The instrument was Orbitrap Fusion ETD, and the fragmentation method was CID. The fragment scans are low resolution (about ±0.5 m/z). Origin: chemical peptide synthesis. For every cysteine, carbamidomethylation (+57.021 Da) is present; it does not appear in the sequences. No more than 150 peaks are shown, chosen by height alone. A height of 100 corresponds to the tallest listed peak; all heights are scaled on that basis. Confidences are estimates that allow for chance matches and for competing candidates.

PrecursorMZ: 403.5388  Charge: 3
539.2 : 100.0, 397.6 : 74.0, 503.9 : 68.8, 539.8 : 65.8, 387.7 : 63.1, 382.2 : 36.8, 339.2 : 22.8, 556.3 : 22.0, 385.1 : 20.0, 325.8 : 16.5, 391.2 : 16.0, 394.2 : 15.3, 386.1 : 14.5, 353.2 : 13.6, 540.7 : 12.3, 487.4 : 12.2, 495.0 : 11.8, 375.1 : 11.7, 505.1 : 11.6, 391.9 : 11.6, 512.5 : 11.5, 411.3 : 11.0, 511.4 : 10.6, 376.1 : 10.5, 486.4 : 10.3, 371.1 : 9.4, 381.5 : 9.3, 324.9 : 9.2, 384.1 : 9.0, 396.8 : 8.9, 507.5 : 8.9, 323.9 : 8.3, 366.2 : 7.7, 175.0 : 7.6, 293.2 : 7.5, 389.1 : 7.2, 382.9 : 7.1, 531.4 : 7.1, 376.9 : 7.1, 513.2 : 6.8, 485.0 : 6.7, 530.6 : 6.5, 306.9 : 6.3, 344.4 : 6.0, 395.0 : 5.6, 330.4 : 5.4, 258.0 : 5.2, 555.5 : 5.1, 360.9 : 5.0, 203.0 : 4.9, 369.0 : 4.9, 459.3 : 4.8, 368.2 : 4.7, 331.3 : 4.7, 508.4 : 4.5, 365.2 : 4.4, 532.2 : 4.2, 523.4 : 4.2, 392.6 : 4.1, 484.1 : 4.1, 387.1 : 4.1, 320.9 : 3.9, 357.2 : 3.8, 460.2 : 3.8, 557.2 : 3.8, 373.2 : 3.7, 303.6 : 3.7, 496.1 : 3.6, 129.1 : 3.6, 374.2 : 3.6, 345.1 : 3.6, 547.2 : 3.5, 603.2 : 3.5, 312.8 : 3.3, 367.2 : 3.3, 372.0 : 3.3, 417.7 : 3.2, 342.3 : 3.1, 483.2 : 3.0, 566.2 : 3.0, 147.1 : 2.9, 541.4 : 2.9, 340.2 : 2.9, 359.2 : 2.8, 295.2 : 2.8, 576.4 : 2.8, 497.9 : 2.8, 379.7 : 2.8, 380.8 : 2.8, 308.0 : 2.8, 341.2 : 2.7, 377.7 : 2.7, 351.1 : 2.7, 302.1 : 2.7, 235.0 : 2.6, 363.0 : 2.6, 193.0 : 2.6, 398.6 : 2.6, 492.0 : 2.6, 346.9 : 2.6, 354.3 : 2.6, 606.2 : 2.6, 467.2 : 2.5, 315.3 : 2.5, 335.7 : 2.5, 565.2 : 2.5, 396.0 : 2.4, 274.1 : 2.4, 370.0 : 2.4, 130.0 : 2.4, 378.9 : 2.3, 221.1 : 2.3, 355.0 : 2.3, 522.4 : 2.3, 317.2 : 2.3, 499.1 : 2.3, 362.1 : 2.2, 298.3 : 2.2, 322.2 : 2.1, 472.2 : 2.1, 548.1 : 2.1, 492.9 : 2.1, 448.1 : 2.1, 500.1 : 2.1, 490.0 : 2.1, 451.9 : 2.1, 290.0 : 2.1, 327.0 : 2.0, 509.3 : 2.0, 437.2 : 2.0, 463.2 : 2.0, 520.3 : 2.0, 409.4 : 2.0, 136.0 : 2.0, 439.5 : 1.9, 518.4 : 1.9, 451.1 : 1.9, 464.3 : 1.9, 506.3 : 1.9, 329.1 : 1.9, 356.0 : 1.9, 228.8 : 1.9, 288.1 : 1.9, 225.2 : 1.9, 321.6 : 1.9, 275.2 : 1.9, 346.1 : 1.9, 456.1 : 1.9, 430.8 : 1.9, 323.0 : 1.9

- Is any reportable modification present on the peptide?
  Yes, list oxidation on M4.

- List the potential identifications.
  1. MAKM(ox)QVEVEK (confident)

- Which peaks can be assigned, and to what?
  203.0 b2, 353.2 b6^2, 375.1 y3, 397.6 prec-H2O^3, 503.9 y8^2, 539.2 y9^2

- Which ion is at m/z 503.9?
  At m/z 503.9: y8^2, corresponding to the last 8 residues (KMQVEVEK), charge 2+.